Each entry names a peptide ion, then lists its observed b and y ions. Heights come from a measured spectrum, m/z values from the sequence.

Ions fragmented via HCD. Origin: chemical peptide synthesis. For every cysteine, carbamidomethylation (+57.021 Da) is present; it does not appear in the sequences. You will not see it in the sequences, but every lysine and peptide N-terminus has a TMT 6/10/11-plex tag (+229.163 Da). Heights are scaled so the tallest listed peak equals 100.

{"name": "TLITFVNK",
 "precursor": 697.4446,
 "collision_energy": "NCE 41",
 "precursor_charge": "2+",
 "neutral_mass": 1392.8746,
 "mz": [331.22,376.28,444.30,490.32,557.39,589.39,658.43,736.46,805.50,837.50,904.57,950.59,1018.61,1063.67],
 "rel_int": [91,37,100,51,53,30,45,22,21,31,11,11,4,6],
 "assignment": ["b(1)","y(1)","b(2)","y(2)","b(3)","y(3)","b(4)","y(4)","b(5)","y(5)","b(6)","y(6)","b(7)","y(7)"]}

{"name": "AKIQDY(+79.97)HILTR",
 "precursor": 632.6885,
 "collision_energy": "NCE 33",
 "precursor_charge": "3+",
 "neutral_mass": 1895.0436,
 "mz": [175.12,276.17,301.21,320.20,329.74,386.28,389.25,441.72,450.31,499.23,502.33,507.82,619.80,629.34,639.39,697.87,754.41,798.43,810.95,861.47,882.42,997.45,1014.63,1238.59],
 "rel_int": [45,26,7,2,23,26,20,5,19,1,8,100,2,12,7,49,25,9,16,15,22,5,2,2],
 "assignment": ["y(1)","y(2)","b(1)","y(5)^2","b(2)^2","b(3)^2","y(3)","y(6)^2","b(4)^2","y(7)^2","y(4)","b(5)^2","y(9)^2","b(6)^2","y(5)","b(7)^2","b(8)^2","y(10)^2","b(9)^2","b(10)^2","y(6)","y(7)","b(5)","y(9)"]}

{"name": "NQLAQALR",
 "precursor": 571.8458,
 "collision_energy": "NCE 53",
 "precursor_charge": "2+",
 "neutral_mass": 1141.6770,
 "mz": [175.12,288.20,344.21,359.24,472.27,487.30,585.36,656.39,671.42,784.45],
 "rel_int": [68,6,49,6,100,3,43,28,3,4],
 "assignment": ["y(1)","y(2)","b(1)","y(3)","b(2)","y(4)","b(3)","b(4)","y(6)","b(5)"]}

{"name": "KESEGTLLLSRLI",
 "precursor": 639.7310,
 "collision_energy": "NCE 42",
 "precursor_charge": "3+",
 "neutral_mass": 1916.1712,
 "mz": [132.10,245.19,294.22,358.74,401.29,402.26,466.78,488.32,495.29,545.81,601.40,602.35,658.89,714.49,715.44,716.47,758.95,803.50,827.57,928.62,985.64,989.57,1090.61,1114.68,1201.72,1203.70,1330.76],
 "rel_int": [2,5,7,16,3,7,17,11,10,53,16,100,43,15,9,3,8,1,7,3,11,2,3,4,7,3,4],
 "assignment": ["y(1)","y(2)","b(1)^2","b(2)^2","y(3)","b(3)^2","b(4)^2","y(4)","b(5)^2","b(6)^2","y(5)","b(7)^2","b(8)^2","y(6)","b(9)^2","b(2)","b(10)^2","b(3)","y(7)","y(8)","y(9)","b(5)","b(6)","y(10)","y(11)","b(7)","y(12)"]}

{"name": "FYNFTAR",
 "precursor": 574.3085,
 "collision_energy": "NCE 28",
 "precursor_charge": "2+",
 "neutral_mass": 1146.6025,
 "mz": [175.12,246.16,347.20,377.24,494.27,540.30,608.32,654.34,771.38,801.41,902.46,973.50],
 "rel_int": [100,8,5,30,5,12,8,25,28,23,26,24],
 "assignment": ["y(1)","y(2)","y(3)","b(1)","y(4)","b(2)","y(5)","b(3)","y(6)","b(4)","b(5)","b(6)"]}

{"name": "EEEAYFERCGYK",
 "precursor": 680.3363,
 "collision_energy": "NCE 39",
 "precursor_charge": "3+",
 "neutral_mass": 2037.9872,
 "mz": [359.21,376.28,456.75,488.26,521.27,539.34,594.81,596.36,617.30,642.31,676.34,688.34,711.86,722.32,750.83,756.39,776.38,832.37,840.90,851.40,998.47,1127.51],
 "rel_int": [38,65,38,37,7,26,7,61,64,13,9,100,39,3,3,57,16,8,22,70,16,10],
 "assignment": ["b(1)","y(1)","y(5)^2","b(2)","y(6)^2","y(2)","y(7)^2","y(3)","b(3)","b(8)^2","y(8)^2","b(4)","y(9)^2","b(9)^2","b(10)^2","y(4)","y(10)^2","b(11)^2","y(11)^2","b(5)","b(6)","b(7)"]}